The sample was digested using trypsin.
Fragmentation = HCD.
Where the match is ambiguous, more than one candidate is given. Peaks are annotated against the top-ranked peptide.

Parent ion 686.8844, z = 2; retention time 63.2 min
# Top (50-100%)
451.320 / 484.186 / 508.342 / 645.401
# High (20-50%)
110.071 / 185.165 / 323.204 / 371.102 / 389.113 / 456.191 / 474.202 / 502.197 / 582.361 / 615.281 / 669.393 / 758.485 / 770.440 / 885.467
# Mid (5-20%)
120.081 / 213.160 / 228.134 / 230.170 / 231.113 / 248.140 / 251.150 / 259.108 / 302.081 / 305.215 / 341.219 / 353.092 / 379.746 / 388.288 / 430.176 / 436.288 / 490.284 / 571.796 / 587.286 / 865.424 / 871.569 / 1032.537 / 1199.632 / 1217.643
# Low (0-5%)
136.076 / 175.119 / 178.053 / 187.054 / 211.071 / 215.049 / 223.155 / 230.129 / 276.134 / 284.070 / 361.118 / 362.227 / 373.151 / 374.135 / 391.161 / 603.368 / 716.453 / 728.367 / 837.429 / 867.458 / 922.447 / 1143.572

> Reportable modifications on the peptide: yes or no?
Yes. Modification entry: a TMTpro tag on K9.

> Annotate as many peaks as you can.
451.320: y1, 582.361: y2, 669.393: y3, 770.440: y4, 885.467: y5, 1032.537: y6, 213.160: b2, 341.219: b3, 867.458: y5-H2O, 1143.572: y7-NH3, 571.796: y7-H2O++, 323.204: b3-H2O, 185.165: a2, 391.161: int QFD, 120.081: imm(F), 305.215: whole tag

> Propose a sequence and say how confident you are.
{"LVQFDTSMK(+304.21)": "highly likely"}

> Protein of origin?
Mitochondrial amidoxime reducing component 2 (Mtarc2, Q922Q1, Mus musculus), residues 179 to 187.

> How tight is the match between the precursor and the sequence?
Error in ppm: +10.9 (calculated m/z 686.8769).

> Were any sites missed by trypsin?
No.

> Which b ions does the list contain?
b2 and b3.